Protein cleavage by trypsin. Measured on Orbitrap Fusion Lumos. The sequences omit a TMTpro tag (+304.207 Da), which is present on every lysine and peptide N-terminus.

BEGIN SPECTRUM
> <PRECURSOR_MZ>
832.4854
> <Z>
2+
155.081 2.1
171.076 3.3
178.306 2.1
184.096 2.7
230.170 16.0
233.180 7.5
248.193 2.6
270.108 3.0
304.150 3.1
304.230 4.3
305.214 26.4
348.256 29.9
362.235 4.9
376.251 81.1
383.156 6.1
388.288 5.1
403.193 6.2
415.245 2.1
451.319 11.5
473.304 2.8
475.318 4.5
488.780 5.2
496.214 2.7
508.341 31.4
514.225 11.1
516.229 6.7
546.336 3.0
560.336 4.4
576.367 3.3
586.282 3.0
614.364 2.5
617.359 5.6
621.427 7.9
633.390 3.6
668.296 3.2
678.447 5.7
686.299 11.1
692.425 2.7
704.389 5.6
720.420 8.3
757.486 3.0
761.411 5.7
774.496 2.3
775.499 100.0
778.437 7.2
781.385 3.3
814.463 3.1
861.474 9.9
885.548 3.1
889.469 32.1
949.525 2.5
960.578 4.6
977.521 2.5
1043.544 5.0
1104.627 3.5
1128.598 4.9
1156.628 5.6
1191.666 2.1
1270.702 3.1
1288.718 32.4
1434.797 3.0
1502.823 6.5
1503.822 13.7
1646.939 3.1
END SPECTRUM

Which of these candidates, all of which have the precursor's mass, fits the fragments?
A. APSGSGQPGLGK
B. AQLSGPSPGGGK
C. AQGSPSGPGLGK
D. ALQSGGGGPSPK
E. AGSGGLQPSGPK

The answer is A, APSGSGQPGLGK.

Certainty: 99%
Assignments: 155.081 -> int(PG); 305.214 -> whole tag; 348.256 -> a1; 376.251 -> b1; 451.319 -> y1; 473.304 -> b2; 508.341 -> y2; 514.225 -> int(PSGSGQ); 560.336 -> b3; 617.359 -> b4; 621.427 -> y3; 678.447 -> y4; 704.389 -> b5; 761.411 -> b6; 775.499 -> y5; 861.474 -> a7; 889.469 -> b7; 960.578 -> y7; 1043.544 -> b9; 1104.627 -> y9; 1156.628 -> b10; 1191.666 -> y10; 1270.702 -> y11-H2O; 1288.718 -> y11